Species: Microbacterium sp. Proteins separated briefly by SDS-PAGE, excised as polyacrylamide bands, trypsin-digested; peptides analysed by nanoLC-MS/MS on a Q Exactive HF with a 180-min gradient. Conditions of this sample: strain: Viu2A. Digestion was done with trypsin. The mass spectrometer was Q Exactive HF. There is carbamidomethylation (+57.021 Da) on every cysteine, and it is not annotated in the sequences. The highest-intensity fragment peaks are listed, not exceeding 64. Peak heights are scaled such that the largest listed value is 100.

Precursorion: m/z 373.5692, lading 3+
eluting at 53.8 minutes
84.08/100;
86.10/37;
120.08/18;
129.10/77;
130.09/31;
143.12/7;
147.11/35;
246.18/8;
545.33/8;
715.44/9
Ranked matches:
  KFKGLEGLVK (prob. 90%)
Formula: C53H91N13O13
Error: -0.1 ppm
Bond coverage: 4 of 9
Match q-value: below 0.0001
Identified fragments: {"imm(K-NH3)": 84.08, "imm(L/I)": 86.10, "imm(F)": 120.08, "y1-H2O": 129.10, "y1-NH3": 130.09, "y1": 147.11, "y2": 246.18, "y5": 545.33, "y7": 715.44}